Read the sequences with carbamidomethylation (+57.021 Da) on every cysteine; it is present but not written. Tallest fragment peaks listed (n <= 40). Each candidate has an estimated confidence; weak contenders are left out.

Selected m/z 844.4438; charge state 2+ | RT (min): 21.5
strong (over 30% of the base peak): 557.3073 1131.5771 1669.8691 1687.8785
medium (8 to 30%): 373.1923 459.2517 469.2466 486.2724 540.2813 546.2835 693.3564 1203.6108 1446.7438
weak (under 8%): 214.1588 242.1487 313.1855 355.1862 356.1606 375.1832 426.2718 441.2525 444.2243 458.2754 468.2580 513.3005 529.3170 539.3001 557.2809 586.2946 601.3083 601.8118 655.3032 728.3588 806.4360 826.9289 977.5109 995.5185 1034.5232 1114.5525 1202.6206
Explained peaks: 459.2517 [y5] | 546.2835 [y6] | 693.3564 [y7] | 806.4360 [y8] | 1034.5232 [y10] | 1131.5771 [y11] | 1202.6206 [y12] | 601.8118 [y12(2+)] | 1446.7438 [y14] | 242.1487 [b2] | 373.1923 [b3] | 486.2724 [b4] | 557.3073 [b5] | 995.5185 [b9] | 441.2525 [y5-H2O] | 1114.5525 [y11-NH3] | 557.2809 [y11-H2O(2+)] | 355.1862 [b3-H2O] | 356.1606 [b3-NH3] | 468.2580 [b4-H2O] | 469.2466 [b4-NH3] | 539.3001 [b5-H2O] | 540.2813 [b5-NH3] | 977.5109 [b9-H2O] | 214.1588 [a2] | 458.2754 [a4] | 529.3170 [a5] | 1687.8785 [parent] | 586.2946 [int(PNNIF)]
Match: QLMLAPNNIFSPASGK [99%]
Molecular formula: C75H122N20O22S
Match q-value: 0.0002
Source protein: DNA-directed RNA polymerase subunit beta' (rpoC, B2UQY1)
Protein positions: 486-501
Taxon: Akkermansia muciniphila
Residues the ladder does not order: Q1-L2, P12-K16

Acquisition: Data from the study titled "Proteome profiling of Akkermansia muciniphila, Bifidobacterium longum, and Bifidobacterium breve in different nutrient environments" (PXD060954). Derived from Akkermansia muciniphila ATCC BAA-835. Sample details: strain: ATCC BAA-835; treatment: monoculture; medium: BHI base medium; material: cell pellet; time: 24 h. Digest: trypsin. The mass spectrometer was timsTOF Pro.